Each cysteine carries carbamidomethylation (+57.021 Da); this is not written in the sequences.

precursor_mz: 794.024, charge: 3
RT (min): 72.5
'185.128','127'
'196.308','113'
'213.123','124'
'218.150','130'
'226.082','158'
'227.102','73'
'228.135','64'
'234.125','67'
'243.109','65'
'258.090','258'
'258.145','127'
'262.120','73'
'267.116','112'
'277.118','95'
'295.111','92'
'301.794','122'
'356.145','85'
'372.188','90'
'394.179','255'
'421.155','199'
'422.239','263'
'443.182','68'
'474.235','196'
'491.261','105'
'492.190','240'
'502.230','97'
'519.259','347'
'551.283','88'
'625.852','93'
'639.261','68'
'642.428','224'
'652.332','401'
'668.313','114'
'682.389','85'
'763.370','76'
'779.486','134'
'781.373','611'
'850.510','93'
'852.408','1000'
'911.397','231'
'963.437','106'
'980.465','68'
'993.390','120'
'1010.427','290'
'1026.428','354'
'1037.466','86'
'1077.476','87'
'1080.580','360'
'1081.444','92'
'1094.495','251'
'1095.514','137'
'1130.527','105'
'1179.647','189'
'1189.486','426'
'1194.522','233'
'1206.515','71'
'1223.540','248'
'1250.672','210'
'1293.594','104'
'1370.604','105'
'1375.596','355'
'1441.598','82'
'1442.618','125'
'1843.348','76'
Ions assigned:
y2+ 218.150
y4+ 422.239
y5+ 551.283
y6+ 652.332
y7+ 781.373
y8+ 852.408
y9+ 980.465
y11+ 1223.540
y12+ 1370.604
b3+ 258.145
b4+ 372.188
b5+ 519.259
b9+ 1010.427
y7-H2O+ 763.370
y9-NH3+ 963.437
y10-NH3+ 1077.476
y11-NH3+ 1206.515
b5-NH3+ 502.230
a5+ 491.261
internal-PCY 421.155
internal-PCYA 492.190
internal-PCYAF 639.261
Interpretation: SGINFPCYAFENQAETEGFAK
ID confidence: firm
Mods: only the fixed ones | Elemental formula: C106H150N26O35S | Calculated monoisotopic mass: 2379.0478 Da | Explained intensity: 43% | Backbone bonds with an ion: 12 of 20 | Protein: ANP1 protein (SMACR_05540, A0A8S8ZTX1) | Residues: 355-375 | Species: Sordaria macrospora | Measured neutral mass: 2379.050 Da | Order taken from the database: S1-I3, P6-A9, E11-N12, G18-F19, A20-K21
Likely also present: M(ox)FVLDEADEM(ox)LSR, charge 2, m/z 794.35; its peaks: b2+ 295.111, b3+ 394.179, y9+ 1081.444, y10+ 1194.522, y11+ 1293.594

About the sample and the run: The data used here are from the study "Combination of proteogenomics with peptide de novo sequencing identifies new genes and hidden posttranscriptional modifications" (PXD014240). The specimen is from Sordaria macrospora. The sample: strain: R19027 (wild type); genotype: wild type; genome: PRJNA391581; material: mycelium; time: 7 days; medium: BMM liquid medium; method: trypsin digestion, pH 8. Digestion was done with trypsin.